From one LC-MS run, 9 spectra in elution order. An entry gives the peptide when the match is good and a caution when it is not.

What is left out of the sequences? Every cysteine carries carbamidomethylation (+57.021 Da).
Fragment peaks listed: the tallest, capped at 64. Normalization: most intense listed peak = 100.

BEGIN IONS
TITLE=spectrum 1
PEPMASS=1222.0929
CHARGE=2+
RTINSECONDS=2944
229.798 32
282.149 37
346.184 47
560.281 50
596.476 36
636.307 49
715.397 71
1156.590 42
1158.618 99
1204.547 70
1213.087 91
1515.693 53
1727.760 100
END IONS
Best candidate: KVDVSSVPDHLKEQEDWTDSK as its M+1 isotope (confidence 55%); or another sequence or form (confidence 45%)
Ions assigned: 636.31 = y5, 715.40 = b7, 1213.09 = precursor-NH3^2, 1515.69 = y12, 1727.76 = y14

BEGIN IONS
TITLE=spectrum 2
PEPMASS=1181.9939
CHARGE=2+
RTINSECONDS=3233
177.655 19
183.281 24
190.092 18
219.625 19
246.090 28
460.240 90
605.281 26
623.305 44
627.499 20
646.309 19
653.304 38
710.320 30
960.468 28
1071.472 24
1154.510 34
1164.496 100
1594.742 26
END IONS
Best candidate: NMDDYEDFDEKHSIYPSEK as its M+1 isotope (confidence 90%)
Theoretical neutral mass: 2360.9743 Da
Share of listed intensity explained: 37%
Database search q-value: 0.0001
Protein match: G-protein coupled receptor-associated protein LMBRD2 (LMBRD2, Q68DH5)
Position in protein: 286-304
Ions assigned: 246.09 = b2, 460.24 = y4, 623.31 = y5, 960.47 = y8, 1594.74 = y13

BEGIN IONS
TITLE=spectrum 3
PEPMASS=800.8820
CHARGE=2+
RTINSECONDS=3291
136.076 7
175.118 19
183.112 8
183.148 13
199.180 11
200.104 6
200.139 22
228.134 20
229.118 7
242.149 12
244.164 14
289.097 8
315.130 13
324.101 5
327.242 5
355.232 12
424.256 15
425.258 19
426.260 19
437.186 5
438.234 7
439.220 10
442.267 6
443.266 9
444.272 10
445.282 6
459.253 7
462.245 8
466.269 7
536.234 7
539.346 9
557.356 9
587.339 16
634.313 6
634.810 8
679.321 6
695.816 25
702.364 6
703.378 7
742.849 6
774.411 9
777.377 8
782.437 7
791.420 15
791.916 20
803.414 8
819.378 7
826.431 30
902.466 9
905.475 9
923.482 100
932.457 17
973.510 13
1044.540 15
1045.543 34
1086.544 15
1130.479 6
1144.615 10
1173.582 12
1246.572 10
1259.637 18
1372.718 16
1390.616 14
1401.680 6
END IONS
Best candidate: PLPSQQMFEHMQK (confidence 30%); or another sequence or form (confidence 70%)
Ions assigned: 183.15 = a2, 634.31 = b6-NH3, 695.82 = y11^2, 819.38 = y6, 1390.62 = y11

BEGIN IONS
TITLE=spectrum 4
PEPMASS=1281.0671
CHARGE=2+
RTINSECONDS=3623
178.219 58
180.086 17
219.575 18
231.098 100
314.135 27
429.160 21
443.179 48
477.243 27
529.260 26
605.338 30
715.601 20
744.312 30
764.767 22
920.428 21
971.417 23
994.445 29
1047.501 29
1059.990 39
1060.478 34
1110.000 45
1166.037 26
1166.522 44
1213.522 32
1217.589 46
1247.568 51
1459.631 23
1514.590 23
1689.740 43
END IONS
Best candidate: IDDPTDSKPEDWDKPEHIPDPD (confidence 90%)
Theoretical neutral mass: 2560.1242 Da
Mass error: -1.8 ppm
Share of listed intensity explained: 50%
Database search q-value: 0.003
Protein match: Calreticulin (CALR, P27797)
Position in protein: 225-246
Specificity: one end was not made by the enzyme
Ions assigned: 231.10 = y2, 314.14 = int(DPT), 429.16 = int(DDPT), 443.18 = y4, 477.24 = int(PEHI), 529.26 = int(PTDSK), 744.31 = b7, 994.45 = b17-H2O^2, 1047.50 = y9, 1059.99 = b18^2, 1166.04 = b20^2, 1213.52 = b11, 1689.74 = y14

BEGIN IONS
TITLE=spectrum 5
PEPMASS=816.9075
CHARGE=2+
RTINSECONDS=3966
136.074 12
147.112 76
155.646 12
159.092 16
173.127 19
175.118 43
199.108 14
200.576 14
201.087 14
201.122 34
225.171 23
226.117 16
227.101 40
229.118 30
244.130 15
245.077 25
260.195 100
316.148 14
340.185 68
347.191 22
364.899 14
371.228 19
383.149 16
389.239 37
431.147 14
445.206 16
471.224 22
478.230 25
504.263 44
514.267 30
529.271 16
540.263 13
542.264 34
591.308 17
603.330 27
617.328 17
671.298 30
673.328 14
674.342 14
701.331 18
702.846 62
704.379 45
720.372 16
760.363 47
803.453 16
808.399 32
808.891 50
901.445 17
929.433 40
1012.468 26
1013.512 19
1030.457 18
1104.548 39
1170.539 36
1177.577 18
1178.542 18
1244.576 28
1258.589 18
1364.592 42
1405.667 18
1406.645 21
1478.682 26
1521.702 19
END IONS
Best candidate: IDGDKD[Dehydrated]GFVTVDELK (confidence 80%); or another sequence or form (confidence 20%)
Ions assigned: 147.11 = y1, 201.12 = a2, 226.12 = int(KD[Dehydrated]), 229.12 = b2, 244.13 = int(DK), 245.08 = int(DE), 260.20 = y2, 316.15 = int(TVD), 371.23 = y3-H2O, 383.15 = b4-H2O, 389.24 = y3, 504.26 = y4, 603.33 = y5, 674.34 = y12^2, 702.85 = y13^2, 704.38 = y6, 760.36 = y14^2, 803.45 = y7, 808.40 = precursor-NH3^2, 929.43 = b9, 1012.47 = b10-H2O, 1104.55 = y10, 1244.58 = b12

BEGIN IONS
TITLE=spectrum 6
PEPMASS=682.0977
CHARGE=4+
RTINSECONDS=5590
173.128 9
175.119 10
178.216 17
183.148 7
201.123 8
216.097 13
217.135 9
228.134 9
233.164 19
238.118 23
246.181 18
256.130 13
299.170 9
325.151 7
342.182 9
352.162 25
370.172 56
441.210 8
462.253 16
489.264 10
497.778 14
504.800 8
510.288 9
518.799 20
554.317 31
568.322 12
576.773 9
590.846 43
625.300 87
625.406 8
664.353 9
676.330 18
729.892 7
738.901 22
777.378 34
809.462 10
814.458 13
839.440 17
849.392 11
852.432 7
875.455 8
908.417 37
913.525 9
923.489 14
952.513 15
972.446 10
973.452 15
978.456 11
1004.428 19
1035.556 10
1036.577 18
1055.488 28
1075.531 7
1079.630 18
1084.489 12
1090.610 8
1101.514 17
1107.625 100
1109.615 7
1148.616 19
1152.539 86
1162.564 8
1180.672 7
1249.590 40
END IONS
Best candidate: RKPADLQNLAPGTNPPFMTFD[Dehydrated]GEVK (confidence 75%); or RKPADLQNLAPGTNPPFMTFDGE[Dehydrated]VK (confidence 10%); or another sequence or form (confidence 15%)
Protein match: Chloride intracellular channel protein 6 (CLIC6, Q96NY7)
Position in protein: 513-537
Ions assigned (first sequence): 216.10 = int(TN), 228.13 = int(NL), 246.18 = y2, 256.13 = y5-H2O^2, 299.17 = int(NLA), 342.18 = int(PPF), 370.17 = int(PGTN), 462.25 = b8^2, 510.29 = b9-NH3^2, 518.80 = b9^2, 554.32 = b10^2, 568.32 = b5, 576.77 = y10^2, 625.30 = y11^2, 676.33 = y6, 729.89 = b14-H2O^2, 738.90 = b14^2, 777.38 = y7, 809.46 = b7, 908.42 = y8, 1055.49 = y9, 1079.63 = a10, 1107.63 = b10, 1152.54 = y10, 1249.59 = y11

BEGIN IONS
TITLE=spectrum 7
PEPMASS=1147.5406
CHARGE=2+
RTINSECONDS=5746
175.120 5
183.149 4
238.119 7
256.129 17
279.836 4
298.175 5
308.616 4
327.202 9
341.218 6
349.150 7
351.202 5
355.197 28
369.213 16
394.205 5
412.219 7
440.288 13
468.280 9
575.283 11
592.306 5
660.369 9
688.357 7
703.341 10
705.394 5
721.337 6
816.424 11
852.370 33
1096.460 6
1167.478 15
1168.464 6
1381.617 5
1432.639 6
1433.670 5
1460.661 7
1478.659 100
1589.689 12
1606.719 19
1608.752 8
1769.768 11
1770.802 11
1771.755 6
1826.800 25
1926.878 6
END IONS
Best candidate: IPSAVGYQPTLAT[Formyl]DMGTMQER (confidence 85%); or another sequence or form (confidence 15%)
Theoretical neutral mass: 2293.0719 Da
Mass error: -2.3 ppm
Share of listed intensity explained: 82%
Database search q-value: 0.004
Protein match: ATP synthase F(1) complex subunit beta, mitochondrial (ATP5F1B, P06576)
Position in protein: 325-345
Ions assigned: 175.12 = y1, 183.15 = a2, 238.12 = int(PSA-H2O), 256.13 = int(PSA), 298.18 = b3, 341.22 = a4, 349.15 = int(GYQ), 351.20 = b4-H2O, 355.20 = int(PSAV), 369.21 = b4, 412.22 = int(PSAVG), 440.29 = a5, 468.28 = b5, 575.28 = int(PSAVGY), 660.37 = a7, 688.36 = b7, 721.34 = y6, 816.42 = b8, 852.37 = y7, 1096.46 = y9, 1167.48 = y10, 1381.62 = y12, 1460.66 = y13-H2O, 1478.66 = y13, 1589.69 = y14-NH3, 1606.72 = y14, 1769.77 = y15, 1826.80 = y16

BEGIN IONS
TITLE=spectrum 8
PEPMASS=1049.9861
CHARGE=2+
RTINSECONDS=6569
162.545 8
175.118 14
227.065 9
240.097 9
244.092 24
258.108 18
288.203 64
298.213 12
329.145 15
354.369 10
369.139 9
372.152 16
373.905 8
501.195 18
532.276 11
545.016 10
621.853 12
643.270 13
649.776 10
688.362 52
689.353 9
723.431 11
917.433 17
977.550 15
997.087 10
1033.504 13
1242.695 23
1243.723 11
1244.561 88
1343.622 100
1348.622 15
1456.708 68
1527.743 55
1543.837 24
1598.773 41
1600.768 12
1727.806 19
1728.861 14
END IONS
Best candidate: DQQEAALVD[Dehydrated]MVNDGVEDLR (confidence 80%); or another sequence or form (confidence 20%)
Ions assigned: 175.12 = y1, 227.07 = b2-NH3, 240.10 = int(QE-H2O), 244.09 = b2, 258.11 = int(QE), 288.20 = y2, 329.15 = int(QEA), 372.15 = b3, 501.20 = b4, 532.28 = y4, 643.27 = b6, 688.36 = y6, 917.43 = y8, 1244.56 = y11, 1343.62 = y12, 1456.71 = y13, 1527.74 = y14, 1598.77 = y15, 1727.81 = y16

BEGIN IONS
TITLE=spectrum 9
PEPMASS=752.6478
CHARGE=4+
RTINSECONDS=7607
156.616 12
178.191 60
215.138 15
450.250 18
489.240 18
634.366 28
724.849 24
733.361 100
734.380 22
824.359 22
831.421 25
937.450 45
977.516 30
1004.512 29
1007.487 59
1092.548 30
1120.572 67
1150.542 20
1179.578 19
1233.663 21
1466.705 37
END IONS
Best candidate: HIAQLAGNSDLILPVPAFNVIN[Ammonia-loss]GGSHAGNK (confidence 20%); or HIAQLAGNSDLILPVPAFNVINGGSHAGN[Ammonia-loss]K (confidence 20%); or another sequence or form (confidence 60%)
Ions assigned (first sequence): 450.25 = b4, 489.24 = y15^3, 634.37 = b6, 724.85 = y15-NH3^2, 733.36 = y15^2, 824.36 = y9, 831.42 = y17^2, 937.45 = y10, 977.52 = b19-H2O^2, 1007.49 = b10, 1120.57 = b11, 1150.54 = y12, 1233.66 = b12

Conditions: Source species: Homo sapiens. Sample conditions: material: retinal pigment epithelium, organelle-enriched fraction; clinical group: no AMD (Minnesota Grading System stage 1). Proteins were cut into peptides with trypsin. Instrument for these spectra: Orbitrap Fusion Lumos.